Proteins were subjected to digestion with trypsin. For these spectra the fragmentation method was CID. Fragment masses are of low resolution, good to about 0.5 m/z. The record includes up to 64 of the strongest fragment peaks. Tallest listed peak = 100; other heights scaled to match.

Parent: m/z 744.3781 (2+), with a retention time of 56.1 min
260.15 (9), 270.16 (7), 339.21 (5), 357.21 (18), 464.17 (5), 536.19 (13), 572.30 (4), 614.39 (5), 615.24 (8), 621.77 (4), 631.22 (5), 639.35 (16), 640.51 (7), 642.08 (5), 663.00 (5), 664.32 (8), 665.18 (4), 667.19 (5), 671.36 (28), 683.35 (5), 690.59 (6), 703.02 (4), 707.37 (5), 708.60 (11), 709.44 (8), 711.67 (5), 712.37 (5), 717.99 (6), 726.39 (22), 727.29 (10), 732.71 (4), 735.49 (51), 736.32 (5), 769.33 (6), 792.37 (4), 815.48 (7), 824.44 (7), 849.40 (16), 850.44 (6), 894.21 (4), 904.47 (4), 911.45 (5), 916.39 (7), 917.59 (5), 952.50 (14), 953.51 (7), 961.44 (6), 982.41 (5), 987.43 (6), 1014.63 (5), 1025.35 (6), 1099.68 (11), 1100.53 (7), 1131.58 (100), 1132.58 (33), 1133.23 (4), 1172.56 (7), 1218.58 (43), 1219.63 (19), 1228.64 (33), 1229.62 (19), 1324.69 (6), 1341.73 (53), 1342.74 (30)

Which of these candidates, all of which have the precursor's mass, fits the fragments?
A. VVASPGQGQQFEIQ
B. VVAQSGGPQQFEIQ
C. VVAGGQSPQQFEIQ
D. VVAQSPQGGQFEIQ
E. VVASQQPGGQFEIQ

The peptide is VVASPGQGQQFEIQ (A). Totals of matched b and y ions: 15 for A, 11 for B, 11 for C, 10 for D and 12 for E.

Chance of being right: 99%
Peaks accounted for: 260.15 y2, 270.16 b3, 339.21 b4-H2O, 357.21 b4, 536.19 y4, 639.35 b7, 640.51 b7 isotope, 664.32 y5, 665.18 y5 isotope, 735.49 precursor-H2O++, 792.37 y6, 824.44 b9, 849.40 y7, 850.44 y7 isotope, 952.50 b10, 953.51 b10 isotope, 1099.68 b11, 1100.53 b11 isotope, 1131.58 y10, 1132.58 y10 isotope, 1218.58 y11, 1219.63 y11 isotope, 1228.64 b12, 1229.62 b12 isotope, 1324.69 b13-NH3, 1341.73 b13, 1342.74 b13 isotope